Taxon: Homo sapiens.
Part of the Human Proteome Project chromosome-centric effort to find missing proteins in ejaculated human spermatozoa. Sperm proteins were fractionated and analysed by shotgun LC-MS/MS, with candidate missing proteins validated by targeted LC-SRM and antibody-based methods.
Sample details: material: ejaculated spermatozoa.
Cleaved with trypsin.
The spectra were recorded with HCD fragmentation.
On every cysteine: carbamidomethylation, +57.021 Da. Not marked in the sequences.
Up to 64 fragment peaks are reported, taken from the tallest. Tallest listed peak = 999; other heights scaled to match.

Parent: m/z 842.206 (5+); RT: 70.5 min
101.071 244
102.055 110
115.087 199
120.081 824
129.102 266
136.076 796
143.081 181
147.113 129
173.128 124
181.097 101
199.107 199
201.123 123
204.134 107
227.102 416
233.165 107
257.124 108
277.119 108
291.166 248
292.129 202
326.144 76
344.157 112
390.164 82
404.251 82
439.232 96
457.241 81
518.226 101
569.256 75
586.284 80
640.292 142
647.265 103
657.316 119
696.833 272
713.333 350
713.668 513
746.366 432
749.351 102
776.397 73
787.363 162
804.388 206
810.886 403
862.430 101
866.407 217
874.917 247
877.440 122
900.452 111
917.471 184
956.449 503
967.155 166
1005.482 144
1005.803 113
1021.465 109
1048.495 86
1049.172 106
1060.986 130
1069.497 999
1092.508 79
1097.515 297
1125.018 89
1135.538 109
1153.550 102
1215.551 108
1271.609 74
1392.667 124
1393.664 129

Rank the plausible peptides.
AANSLEAFIFETQDKLYQPEYQEVSTEEQREEISGK
Probability: 99%
Competing matches: -

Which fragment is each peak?
| m/z | ion |
|---|---|
| 101.071 | imm. Q |
| 102.055 | imm. E |
| 115.087 | a(2) |
| 120.081 | imm. F |
| 129.102 | y(1)-H2O |
| 136.076 | imm. Y |
| 143.081 | b(2) |
| 147.113 | y(1) |
| 173.128 | internal SL-CO |
| 199.107 | internal PE-CO |
| 201.123 | internal SL |
| 204.134 | y(2) |
| 227.102 | internal PE |
| 257.124 | b(3) |
| 277.119 | internal FE |
| 291.166 | y(3) |
| 292.129 | internal YQ |
| 326.144 | b(4)-H2O |
| 344.157 | b(4) |
| 390.164 | internal PEY |
| 404.251 | y(4) |
| 439.232 | b(5)-H2O |
| 457.241 | b(5) |
| 518.226 | internal YQPE |
| 569.256 | b(6)-NH3 |
| 586.284 | b(6) |
| 640.292 | b(7)-NH3 |
| 647.265 | internal PEYQE |
| 657.316 | b(7) |
| 696.833 | y(12)^2 |
| 713.333 | y(18)^3 |
| 713.668 | y(18)^3+i |
| 746.366 | y(13)^2 |
| 776.397 | a(8) |
| 787.363 | b(8)-NH3 |
| 804.388 | b(8) |
| 810.886 | y(14)^2 |
| 866.407 | y(15)-NH3^2 |
| 874.917 | y(15)^2 |
| 900.452 | b(9)-NH3 |
| 917.471 | b(9) |
| 956.449 | y(16)^2 |
| 1005.482 | y(25)^3 |
| 1048.495 | y(26)^3 |
| 1060.986 | y(18)-NH3^2 |
| 1069.497 | y(18)^2 |
| 1097.515 | y(27)^3 |
| 1125.018 | y(19)-NH3^2 |
| 1271.609 | y(21)^2 |
| 1392.667 | y(12) |
| 1393.664 | y(12)+i |

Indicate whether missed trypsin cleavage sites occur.
Missed sites: 2, after K15 and R30.

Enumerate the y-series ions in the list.
y1, y2, y3, y4, y12, y13, y14, y15, y16, y18, y21, y25, y26 and y27.

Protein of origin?
Hypoxia up-regulated protein 1 (HYOU1, Q9Y4L1), residues 739 to 774.

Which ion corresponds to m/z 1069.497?
The annotation at m/z 1069.497 is y(18)^2, which stands for the last 18 residues (PEYQEVSTEEQREEISGK), charge 2+.